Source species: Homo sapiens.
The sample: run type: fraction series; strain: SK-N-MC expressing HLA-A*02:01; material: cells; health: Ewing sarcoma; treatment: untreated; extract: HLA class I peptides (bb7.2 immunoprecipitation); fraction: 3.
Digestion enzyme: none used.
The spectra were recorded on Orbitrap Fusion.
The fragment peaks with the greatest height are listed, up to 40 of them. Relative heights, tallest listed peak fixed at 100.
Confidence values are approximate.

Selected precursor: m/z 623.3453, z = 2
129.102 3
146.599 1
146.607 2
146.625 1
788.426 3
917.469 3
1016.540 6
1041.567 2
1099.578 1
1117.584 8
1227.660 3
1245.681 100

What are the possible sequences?
KTVEGRELQSV (99%)

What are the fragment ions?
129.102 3 ?
146.599 1 ?
146.607 2 ?
146.625 1 ?
788.426 3 y7
917.469 3 y8
1016.540 6 y9
1041.567 2 b9
1099.578 1 y10-18
1117.584 8 y10
1227.660 3 ?
1245.681 100 precursor

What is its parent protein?
G-patch domain and KOW motifs-containing protein (GPKOW, Q92917), residues 50 to 60.